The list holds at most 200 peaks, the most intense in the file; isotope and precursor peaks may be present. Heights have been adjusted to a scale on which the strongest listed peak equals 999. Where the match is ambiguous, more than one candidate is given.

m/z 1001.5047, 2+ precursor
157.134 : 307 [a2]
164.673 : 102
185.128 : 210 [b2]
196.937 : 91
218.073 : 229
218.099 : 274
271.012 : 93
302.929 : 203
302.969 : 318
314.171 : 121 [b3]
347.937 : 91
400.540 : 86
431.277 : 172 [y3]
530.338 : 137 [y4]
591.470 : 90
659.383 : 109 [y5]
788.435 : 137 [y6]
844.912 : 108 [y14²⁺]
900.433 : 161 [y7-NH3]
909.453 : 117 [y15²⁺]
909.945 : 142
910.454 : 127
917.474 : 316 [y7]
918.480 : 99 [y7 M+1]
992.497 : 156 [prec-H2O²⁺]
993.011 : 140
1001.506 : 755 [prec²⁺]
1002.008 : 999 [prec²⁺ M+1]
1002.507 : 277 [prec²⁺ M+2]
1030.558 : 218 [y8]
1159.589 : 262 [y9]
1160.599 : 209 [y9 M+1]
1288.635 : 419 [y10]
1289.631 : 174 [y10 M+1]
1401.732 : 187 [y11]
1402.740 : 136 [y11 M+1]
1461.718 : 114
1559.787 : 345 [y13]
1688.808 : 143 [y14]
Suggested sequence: AIEEGTLEEIEEEVRQK
Chance of being right: 99%
Formula: C84H140N22O34
Protein's organism: Homo sapiens
Order taken from the database: A1-I2, G5-T6, R15-K17

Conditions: Taxonomy: Homo sapiens. The proteins were cleaved with trypsin. Instrument: Q Exactive HF, HCD.